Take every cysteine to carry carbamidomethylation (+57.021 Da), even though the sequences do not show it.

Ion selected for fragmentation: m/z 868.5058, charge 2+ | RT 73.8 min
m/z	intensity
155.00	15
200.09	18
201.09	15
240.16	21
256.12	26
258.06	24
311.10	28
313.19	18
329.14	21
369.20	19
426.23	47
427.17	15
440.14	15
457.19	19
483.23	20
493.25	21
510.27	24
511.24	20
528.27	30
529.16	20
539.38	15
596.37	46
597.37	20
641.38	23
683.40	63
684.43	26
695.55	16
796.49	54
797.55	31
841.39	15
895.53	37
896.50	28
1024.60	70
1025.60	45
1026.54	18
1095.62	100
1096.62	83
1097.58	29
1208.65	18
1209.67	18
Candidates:
1. LGSAQALAEVISGLGLTK[+8.0142] [99%]
PTMs: a heavy SILAC label on K18; Elemental formula: C70[13C]6H134N18[15N]2O25; Monoisotopic mass: 1734.9971 Da; Precursor error: -0.0 ppm; Share of listed intensity explained: 79%; Bond coverage: 15 of 17; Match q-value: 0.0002; Taxon: Saccharomyces cerevisiae
Fragment ions:
m/z 155.00: y1
m/z 240.16: b3-H2O
m/z 256.12: y2
m/z 258.06: b3
m/z 311.10: b4-H2O
m/z 329.14: b4
m/z 369.20: y3
m/z 426.23: y4
m/z 427.17: y4 13C
m/z 440.14: b5-NH3
m/z 457.19: b5
m/z 510.27: b6-H2O
m/z 528.27: b6
m/z 539.38: y5
m/z 596.37: y6
m/z 597.37: y6 13C
m/z 641.38: b7
m/z 683.40: y7
m/z 695.55: y14-H2O^2 or b8-NH3
m/z 796.49: y8
m/z 797.55: y8 13C
m/z 841.39: b9
m/z 895.53: y9
m/z 1024.60: y10
m/z 1025.60: y10 13C
m/z 1095.62: y11
m/z 1096.62: y11 13C
m/z 1208.65: y12

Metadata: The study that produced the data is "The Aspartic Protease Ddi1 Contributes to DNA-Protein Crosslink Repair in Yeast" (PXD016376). Source species: Saccharomyces cerevisiae. Recorded for this sample: material: chromatin fraction. Proteolysis was carried out with trypsin. The instrument was Orbitrap Fusion, and the fragmentation method was HCD. Expect fragment mass errors of up to 0.5 m/z.